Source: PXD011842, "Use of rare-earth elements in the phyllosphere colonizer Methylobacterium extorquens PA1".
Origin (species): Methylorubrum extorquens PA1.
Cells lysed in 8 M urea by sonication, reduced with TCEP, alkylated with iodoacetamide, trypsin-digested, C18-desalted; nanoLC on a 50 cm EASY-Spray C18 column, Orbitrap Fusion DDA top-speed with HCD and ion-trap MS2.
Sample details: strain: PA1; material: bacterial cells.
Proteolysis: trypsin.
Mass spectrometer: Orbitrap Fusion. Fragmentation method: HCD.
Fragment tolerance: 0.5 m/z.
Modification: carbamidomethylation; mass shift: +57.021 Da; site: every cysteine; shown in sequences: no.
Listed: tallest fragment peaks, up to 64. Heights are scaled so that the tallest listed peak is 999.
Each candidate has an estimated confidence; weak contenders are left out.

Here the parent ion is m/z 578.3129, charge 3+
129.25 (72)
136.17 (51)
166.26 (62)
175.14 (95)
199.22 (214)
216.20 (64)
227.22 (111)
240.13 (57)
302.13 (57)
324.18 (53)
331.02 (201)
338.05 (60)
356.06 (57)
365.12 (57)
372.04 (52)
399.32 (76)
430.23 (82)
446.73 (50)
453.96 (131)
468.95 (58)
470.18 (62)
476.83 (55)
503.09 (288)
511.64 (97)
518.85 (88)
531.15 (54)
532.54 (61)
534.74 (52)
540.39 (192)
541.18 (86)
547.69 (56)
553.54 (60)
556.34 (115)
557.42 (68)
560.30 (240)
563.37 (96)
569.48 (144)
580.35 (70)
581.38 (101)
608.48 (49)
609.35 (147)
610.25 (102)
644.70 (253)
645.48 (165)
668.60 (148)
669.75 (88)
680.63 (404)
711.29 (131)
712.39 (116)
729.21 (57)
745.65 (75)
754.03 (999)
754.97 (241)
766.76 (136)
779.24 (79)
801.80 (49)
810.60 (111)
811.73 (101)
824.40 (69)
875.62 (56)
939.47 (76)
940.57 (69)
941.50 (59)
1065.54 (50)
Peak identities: y2++ 166.26 | y1 175.14 | a2 199.22 | b2 227.22 | y2 331.02 | y11+++ 430.23 | y12+++ 453.96 | y13+++ 503.09 | y10++ 609.35 | y11++ 644.70 | y12++ 680.63 | y13++ 754.03 | y14++ 810.60
Potential peptides: {"ILFAAHESGHLPERR": 0.99}
Modified residues: none
Molecular formula: C77H121N25O21
Theoretical neutral mass: 1731.9169 Da
Precursor error: -0.0 ppm
Share of listed intensity explained: 41%
Bond coverage: 7 of 14
Taxon: Methylorubrum extorquens
Stretches of unproven order: H6-E13